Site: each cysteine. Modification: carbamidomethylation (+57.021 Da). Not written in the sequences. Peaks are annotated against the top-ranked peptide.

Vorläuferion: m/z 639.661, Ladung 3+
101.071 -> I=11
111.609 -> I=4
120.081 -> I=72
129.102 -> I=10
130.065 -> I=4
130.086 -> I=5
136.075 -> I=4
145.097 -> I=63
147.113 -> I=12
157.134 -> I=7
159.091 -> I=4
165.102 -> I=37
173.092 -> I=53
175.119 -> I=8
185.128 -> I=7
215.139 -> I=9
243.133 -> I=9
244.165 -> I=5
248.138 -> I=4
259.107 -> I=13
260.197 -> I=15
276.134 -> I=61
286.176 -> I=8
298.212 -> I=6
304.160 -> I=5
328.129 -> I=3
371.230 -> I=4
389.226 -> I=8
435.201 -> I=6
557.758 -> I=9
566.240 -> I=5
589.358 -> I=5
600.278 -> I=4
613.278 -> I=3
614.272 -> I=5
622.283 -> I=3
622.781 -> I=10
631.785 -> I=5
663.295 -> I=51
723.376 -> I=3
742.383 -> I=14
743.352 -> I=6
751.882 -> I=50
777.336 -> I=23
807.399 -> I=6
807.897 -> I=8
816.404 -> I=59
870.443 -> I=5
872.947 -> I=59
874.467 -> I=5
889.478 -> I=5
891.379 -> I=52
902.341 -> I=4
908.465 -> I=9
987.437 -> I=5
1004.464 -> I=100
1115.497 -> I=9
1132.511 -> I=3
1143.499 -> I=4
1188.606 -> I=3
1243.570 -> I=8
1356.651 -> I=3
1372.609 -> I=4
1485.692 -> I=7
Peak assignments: 147.113 [y1]; 260.197 [y2]; 589.358 [y5]; 889.478 [y7]; 723.376 [y12++]; 751.882 [y13++]; 816.404 [y14++]; 872.947 [y15++]; 908.465 [y16++]; 173.092 [b2]; 286.176 [b3]; 129.102 [y1-H2O]; 130.086 [y1-NH3]; 371.230 [y3-H2O]; 807.399 [y14-H2O++]; 807.897 [y14-NH3++]; 145.097 [a2]; 159.091 [immonium W]
Candidate sequences: {"TALEGTRPSDNWSIELK": "99%"}
Formula: C83H133N23O29; Monoisotopic mass: 1915.9640 Da; Explained intensity: 37%; Bond coverage: 9 of 16; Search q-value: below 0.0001
Another precursor seems to contribute: FQLNNPMMER, charge 2, m/z 640.30; its peaks: 175.119 [y1]; 276.134 [b2]; 304.160 [y2]; 435.201 [y3]; 566.240 [y4]; 663.295 [y5]; 777.336 [y6]; 891.379 [y7]; 1004.464 [y8]

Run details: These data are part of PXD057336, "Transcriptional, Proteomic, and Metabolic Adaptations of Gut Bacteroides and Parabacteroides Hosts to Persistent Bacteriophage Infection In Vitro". Digestion enzyme: trypsin. The instrument in this experiment was Orbitrap Exploris 480; ions were fragmented by HCD.